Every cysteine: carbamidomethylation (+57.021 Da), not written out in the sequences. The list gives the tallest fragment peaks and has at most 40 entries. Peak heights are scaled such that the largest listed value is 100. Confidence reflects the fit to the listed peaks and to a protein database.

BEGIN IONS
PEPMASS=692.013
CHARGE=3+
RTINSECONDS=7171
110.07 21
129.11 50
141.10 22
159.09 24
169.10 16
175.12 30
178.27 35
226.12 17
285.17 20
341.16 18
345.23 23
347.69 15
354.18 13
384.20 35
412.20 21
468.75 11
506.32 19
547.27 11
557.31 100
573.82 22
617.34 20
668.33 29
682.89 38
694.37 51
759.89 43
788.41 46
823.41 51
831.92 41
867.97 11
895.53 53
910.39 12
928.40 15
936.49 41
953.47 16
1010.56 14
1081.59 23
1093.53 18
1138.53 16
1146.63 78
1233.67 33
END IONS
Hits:
1. APGWSGPGMSPIIEHPDVAR | 99%
PTMs: none
Bond coverage: 14 of 19
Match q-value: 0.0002
From protein: 3-methylmercaptopropionyl-CoA dehydrogenase (RHE_CH00905, Q2KBS0)
Protein positions: 331-350
Residues the ladder does not order: P7-M9, P11-I12, P16-D17, V18-A19
Explained peaks:
immonium H	110.07
a2	141.10
immonium W	159.09
b2	169.10
y1	175.12
b3	226.12
int(PGW)	341.16
y3	345.23
y6++	347.69
a4	384.20
b4	412.20
y8++	468.75
y5	557.31
y10++	573.82
y11++	617.34
y19+++	668.33
y6	694.37
y14++	759.89
y15++	788.41
y7	823.41
y16++	831.92
b10-H2O	910.39
b10	928.40
y8	936.49
y18++	953.47
b12	1138.53
y10	1146.63
y11	1233.67

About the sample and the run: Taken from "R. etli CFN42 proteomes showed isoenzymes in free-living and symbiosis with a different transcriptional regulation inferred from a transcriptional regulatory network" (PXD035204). The sample comes from Rhizobium etli CFN 42. Conditions of this sample: strain: CFN42; material: bacteroids from root nodules; setting: symbiosis with Phaseolus vulgaris; time: 18 days post-inoculation. Proteins were digested with trypsin. Instrument used: LTQ. Fragmentation used: HCD.